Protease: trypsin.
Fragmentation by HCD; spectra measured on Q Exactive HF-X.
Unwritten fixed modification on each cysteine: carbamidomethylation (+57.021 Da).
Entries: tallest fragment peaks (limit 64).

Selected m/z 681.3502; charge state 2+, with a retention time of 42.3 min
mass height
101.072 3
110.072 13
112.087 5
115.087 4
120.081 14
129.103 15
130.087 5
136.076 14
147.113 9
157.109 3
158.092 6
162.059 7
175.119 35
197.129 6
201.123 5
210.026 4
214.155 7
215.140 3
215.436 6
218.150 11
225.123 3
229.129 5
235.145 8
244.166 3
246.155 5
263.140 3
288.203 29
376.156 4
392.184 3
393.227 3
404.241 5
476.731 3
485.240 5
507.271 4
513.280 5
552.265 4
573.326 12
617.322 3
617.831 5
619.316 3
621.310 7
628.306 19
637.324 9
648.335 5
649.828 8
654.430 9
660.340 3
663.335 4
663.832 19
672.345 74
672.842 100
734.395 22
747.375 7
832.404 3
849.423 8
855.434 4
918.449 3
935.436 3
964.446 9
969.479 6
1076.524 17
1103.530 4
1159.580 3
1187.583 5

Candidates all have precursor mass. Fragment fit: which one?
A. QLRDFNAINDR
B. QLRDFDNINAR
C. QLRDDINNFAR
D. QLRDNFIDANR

C
The b and y ion matches total 7 for A, 8 for B, 15 for C and 6 for D.

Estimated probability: 0.99
Labelled peaks: a1 = 101.072 | Imm-R-17 = 112.087 | Imm-F = 120.081 | y1-18 = 157.109 | y1-17 = 158.092 | y1 = 175.119 | a2 = 214.155 | b2-17 = 225.123 | y2-17 = 229.129 | y2 = 246.155 | y3 = 393.227 | b8-17^2 = 476.731 | b8^2 = 485.240 | y4 = 507.271 | b4 = 513.280 | y9-17^2 = 552.265 | y10^2 = 617.322 | y5 = 621.310 | b5 = 628.306 | precursor-18^2 = 672.345 | precursor-17^2 = 672.842 | y6 = 734.395 | y7-17 = 832.404 | y7 = 849.423 | b7 = 855.434 | y8 = 964.446 | b8 = 969.479 | y9-17 = 1103.530 | b10 = 1187.583